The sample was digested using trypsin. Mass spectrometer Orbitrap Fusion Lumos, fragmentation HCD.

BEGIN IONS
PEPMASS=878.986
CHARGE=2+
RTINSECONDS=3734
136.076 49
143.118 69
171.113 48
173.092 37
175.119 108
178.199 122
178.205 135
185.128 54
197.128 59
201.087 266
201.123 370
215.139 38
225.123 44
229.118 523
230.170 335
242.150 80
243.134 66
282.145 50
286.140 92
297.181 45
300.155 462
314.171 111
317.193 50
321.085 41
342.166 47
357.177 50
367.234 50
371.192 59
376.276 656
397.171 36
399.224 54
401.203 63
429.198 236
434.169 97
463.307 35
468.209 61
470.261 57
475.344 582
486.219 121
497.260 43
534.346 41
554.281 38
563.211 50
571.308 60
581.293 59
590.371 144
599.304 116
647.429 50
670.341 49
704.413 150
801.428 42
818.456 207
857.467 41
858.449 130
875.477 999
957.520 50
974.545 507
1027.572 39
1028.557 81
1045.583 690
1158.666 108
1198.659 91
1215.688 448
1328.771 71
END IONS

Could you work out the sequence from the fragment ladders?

The precursor ion (m/z 878.986, charge 2+) has a neutral mass of 1755.957 Da.

The y series is read from the C-terminus and starts from water plus a proton (19.018):
y1 376.276: +357.258 = K(+229.16)
y2 475.344: +99.068 = V
y3 590.371: +115.027 = D
y4 704.413: +114.042 = N
y5 818.456: +114.043 = N
y6 875.477: +57.021 = G
y7 974.545: +99.068 = V
y8 1045.583: +71.038 = A
y9 1158.666: +113.083 = L/I
y10 1215.688: +57.022 = G
y11 1328.771: +113.083 = L/I
From the end of the y ladder to the whole peptide (MH+): 428.19 = residues left unassigned

b series (read from the N-terminus; start 1.007, a proton):
b2 229.118: +228.111 = possibly D + L/I, or E + V, or M + P (order not shown)
b3 300.155: +71.037 = A
b4 429.198: +129.043 = E
b6 599.304: +170.106 = possibly A + V, or G + L/I (order not shown)

Reading, N- to C-terminus: {228.111}AELGLAVGNNDVK[+229.1629] (unresolved stretches are given as masses). Any L could be I.

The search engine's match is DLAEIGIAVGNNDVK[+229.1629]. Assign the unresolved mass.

The gap of 228.111 is DL, calculated 228.111.
Its calculated mass is 1755.957 Da, and the precursor gives 1755.957.

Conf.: 0.99
Marked peaks:
376.276	y1
475.344	y2
590.371	y3
704.413	y4
818.456	y5
875.477	y6
974.545	y7
1045.583	y8
1158.666	y9
1215.688	y10
1328.771	y11
229.118	b2
300.155	b3
429.198	b4
599.304	b6
801.428	y5-17
857.467	y6-18
858.449	y6-17
957.520	y7-17
1027.572	y8-18
1028.557	y8-17
1198.659	y10-17
282.145	b3-18
581.293	b6-18
201.123	a2
401.203	a4
571.308	a6
143.118	internal IG-28
171.113	internal IG
173.092	internal AE-28
185.128	internal LA
201.087	internal AE
215.139	internal EI-28
225.123	internal EI-18
242.150	internal GIA
243.134	internal EI
314.171	internal LAE
371.192	internal AEIG
230.170	intact tag